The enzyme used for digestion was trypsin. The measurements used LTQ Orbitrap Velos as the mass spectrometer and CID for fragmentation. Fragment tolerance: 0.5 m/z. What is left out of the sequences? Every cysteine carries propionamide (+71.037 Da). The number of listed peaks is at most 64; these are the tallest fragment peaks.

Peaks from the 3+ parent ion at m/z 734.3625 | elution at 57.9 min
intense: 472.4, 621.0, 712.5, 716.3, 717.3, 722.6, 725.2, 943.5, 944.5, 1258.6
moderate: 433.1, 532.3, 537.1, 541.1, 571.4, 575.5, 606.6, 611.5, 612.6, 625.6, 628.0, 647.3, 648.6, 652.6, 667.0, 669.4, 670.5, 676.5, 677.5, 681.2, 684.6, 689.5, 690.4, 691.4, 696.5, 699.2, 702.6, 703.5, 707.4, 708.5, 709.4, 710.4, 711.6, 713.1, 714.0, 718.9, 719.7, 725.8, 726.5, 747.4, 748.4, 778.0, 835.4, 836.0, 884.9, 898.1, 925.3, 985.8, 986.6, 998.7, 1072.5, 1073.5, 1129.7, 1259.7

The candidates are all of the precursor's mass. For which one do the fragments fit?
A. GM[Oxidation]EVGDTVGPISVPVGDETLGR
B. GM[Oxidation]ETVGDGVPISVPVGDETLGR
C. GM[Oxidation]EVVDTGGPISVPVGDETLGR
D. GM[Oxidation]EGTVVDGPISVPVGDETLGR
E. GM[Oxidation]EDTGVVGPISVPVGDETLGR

C, that is, GM[Oxidation]EVVDTGGPISVPVGDETLGR.

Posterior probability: 99%
Annotation:
  575.5 y(5)
  690.4 y(6)
  747.4 y(7)
  943.5 y(9)
  472.4 y(9)^2+
  1129.7 y(11)
  670.5 y(13)^2+
  699.2 y(14)^2+
  778.0 y(16)^2+
  835.4 y(17)^2+
  884.9 y(18)^2+
  433.1 b(4)
  532.3 b(5)
  647.3 b(6)
  1072.5 b(11)
  537.1 b(11)^2+
  1258.6 b(13)
  985.8 b(20)^2+
  571.4 b(12)-18^2+
  621.0 b(13)-18^2+
  669.4 b(14)-18^2+
  944.5 y(9) 13C
  1073.5 b(11) 13C
  1259.7 b(13) 13C